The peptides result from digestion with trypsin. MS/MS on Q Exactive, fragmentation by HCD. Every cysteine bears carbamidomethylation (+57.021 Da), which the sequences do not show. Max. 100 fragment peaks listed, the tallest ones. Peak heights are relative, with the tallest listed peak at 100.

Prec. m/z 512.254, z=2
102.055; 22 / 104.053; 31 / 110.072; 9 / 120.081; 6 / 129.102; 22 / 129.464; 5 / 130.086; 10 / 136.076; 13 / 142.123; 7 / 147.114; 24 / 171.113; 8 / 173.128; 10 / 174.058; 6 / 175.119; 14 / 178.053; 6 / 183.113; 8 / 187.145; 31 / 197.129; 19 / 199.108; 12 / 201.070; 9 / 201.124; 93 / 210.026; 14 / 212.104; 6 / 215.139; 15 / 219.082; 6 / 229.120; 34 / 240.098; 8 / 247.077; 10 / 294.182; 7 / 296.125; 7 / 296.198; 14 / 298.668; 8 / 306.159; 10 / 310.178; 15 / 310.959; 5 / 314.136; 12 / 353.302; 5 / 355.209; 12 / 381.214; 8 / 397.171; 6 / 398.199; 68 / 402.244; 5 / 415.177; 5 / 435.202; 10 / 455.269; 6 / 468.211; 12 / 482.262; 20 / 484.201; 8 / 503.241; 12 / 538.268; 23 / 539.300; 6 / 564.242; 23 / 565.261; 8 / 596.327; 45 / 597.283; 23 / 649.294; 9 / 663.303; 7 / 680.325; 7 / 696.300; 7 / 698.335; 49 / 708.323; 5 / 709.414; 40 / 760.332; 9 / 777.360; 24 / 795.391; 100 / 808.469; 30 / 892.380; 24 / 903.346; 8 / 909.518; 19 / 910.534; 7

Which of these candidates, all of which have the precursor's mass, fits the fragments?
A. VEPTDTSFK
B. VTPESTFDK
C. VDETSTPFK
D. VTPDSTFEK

(A)
Ion types: b and y; matched: 9 for A, 3 for B, 2 for C and 3 for D.

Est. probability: 99%
What each peak is: y1 at 147.11 | y2 at 294.18 | y3 at 381.21 | y4 at 482.26 | y5 at 597.28 | y6 at 698.34 | y7 at 795.39 | y7 2+ at 398.20 | b2 at 229.12 | y1-H2O at 129.10 | y1-NH3 at 130.09 | y6-H2O at 680.33 | a2 at 201.12 | int PTD-H2O at 296.13 | int PTD at 314.14 | imm. E at 102.06 | imm. F at 120.08